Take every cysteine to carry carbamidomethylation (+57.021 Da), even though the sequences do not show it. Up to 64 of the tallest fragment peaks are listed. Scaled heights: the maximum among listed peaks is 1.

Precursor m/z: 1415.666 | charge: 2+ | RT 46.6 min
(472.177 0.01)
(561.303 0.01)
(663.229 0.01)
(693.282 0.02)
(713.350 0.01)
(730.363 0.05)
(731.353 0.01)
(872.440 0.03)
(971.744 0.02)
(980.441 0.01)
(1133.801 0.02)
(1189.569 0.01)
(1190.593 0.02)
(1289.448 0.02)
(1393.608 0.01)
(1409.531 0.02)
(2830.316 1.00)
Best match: NWSISAAYSYNEAAITESPVDSEIGR (toss-up)
Annotated peaks: y5 = 561.30 | b7 = 730.36 | y8 = 872.44 | b9 = 980.44 | y11 = 1189.57 | parent = 2830.32

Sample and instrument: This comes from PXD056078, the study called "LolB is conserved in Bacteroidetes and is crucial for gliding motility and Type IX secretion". Sample organism: Flavobacterium johnsoniae. The proteins had been digested by trypsin. MS instrument: timsTOF Pro.